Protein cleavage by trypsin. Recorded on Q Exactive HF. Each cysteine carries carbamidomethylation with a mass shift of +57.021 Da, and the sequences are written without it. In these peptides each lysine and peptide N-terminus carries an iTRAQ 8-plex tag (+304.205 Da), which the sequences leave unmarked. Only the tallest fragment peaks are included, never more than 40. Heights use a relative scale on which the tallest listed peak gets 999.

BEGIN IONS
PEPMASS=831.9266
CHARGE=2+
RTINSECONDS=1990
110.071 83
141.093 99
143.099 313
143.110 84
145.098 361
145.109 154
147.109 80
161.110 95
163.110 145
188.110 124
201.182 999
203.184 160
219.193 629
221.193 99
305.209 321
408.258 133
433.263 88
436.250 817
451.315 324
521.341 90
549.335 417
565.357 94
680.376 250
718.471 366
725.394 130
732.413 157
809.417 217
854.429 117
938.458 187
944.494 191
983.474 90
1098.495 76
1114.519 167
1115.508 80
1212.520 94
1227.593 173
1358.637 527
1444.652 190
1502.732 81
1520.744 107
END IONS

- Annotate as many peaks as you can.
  {"y(1) +K": 451.32, "y(2) +N": 565.36, "y(3) +C": 725.39, "y(4) +E": 854.43, "y(5) +E": 983.47, "y(6) +M": 1114.52, "y(7) +L": 1227.59, "b(1) +M": 436.25, "b(2) +L": 549.34, "b(3) +M": 680.38, "b(4) +E": 809.42, "b(5) +E": 938.46, "b(6) +C": 1098.50, "b(7) +N": 1212.52, "a(1)": 408.26, "a(2)": 521.34, "cleaved tag": 305.21}

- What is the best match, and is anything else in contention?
  1. MLMEECNK, confident

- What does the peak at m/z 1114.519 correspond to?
  Assignment for m/z 1114.519: y(6), i.e. the last 6 residues (MEECNK), charge 1+.